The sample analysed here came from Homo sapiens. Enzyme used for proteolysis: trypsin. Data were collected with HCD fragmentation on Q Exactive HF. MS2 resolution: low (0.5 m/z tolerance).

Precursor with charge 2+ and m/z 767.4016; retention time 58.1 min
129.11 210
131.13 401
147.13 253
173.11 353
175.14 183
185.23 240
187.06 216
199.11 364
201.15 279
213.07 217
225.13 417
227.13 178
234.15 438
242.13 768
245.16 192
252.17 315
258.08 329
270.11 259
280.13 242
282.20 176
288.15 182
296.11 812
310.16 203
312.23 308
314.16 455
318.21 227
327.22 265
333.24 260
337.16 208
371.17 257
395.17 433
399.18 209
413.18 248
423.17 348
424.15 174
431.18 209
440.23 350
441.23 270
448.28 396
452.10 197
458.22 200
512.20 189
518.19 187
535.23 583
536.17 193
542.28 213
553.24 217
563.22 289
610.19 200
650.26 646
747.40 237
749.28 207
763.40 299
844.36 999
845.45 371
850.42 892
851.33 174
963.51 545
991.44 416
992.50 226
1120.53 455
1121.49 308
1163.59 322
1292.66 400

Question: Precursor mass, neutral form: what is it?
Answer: 1532.789 Da; that is (m/z − 1.00728) times 2.

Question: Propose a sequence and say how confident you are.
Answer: IQESLLSLSDDVSK
Confidence in the match: very strong, 99%
Alternatives: none found

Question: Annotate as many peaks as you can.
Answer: 147.13 = y(1) | 234.15 = y(2) | 333.24 = y(3) | 448.28 = y(4) | 563.22 = y(5) | 650.26 = y(6) | 763.40 = y(7) | 850.42 = y(8) | 963.51 = y(9) | 1163.59 = y(11) | 1292.66 = y(12) | 242.13 = b(2) | 371.17 = b(3) | 458.22 = b(4) | 129.11 = y(1)-H2O | 431.18 = y(4)-NH3 | 225.13 = b(2)-NH3 | 440.23 = b(4)-H2O | 553.24 = b(5)-H2O | 851.33 = y(8) 13C

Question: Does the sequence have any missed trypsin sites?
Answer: Missed cleavages: none.

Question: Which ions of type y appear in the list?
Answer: y1, y2, y3, y4, y5, y6, y7, y8, y9, y11 and y12.

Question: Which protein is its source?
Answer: Unconventional myosin-XVB (MYO15B, Q96JP2), residues 2648 to 2661.